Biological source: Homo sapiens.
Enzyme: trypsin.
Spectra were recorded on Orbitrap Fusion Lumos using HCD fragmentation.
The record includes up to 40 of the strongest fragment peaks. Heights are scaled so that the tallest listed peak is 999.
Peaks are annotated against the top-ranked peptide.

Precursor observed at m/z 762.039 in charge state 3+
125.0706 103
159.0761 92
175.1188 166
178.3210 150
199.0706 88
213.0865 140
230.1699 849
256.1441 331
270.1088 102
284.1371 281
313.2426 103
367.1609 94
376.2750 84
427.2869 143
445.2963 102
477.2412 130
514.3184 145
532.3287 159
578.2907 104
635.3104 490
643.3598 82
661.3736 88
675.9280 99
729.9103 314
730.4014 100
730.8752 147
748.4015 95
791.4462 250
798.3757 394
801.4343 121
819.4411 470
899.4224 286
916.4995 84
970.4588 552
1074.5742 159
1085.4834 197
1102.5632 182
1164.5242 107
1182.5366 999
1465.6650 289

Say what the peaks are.
  175.12 y1
  477.24 y5
  578.29 y6
  635.31 y7
  798.38 y8
  899.42 y9
  970.46 y10
  1085.48 y11
  1182.54 y12
  1465.67 y14
  159.08 b2
  819.44 b6
  916.50 b7
  1102.56 b8
  1164.52 y12-H2O
  270.11 b3-H2O
  801.43 b6-H2O
  791.45 a6
  1074.57 a8
  213.09 PD internal
  256.14 PW-CO internal
  284.14 PW internal
  427.29 SK[TMT6plex]-H2O internal
  445.30 SK[TMT6plex] internal
  514.32 SSK[TMT6plex]-H2O internal
  532.33 SSK[TMT6plex] internal
  661.37 ESSK[TMT6plex] internal
  230.17 whole tag

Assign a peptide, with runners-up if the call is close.
ASESSK[TMT6plex]PWPDATYGTGSASR, 99%

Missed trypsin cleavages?
Count: 0.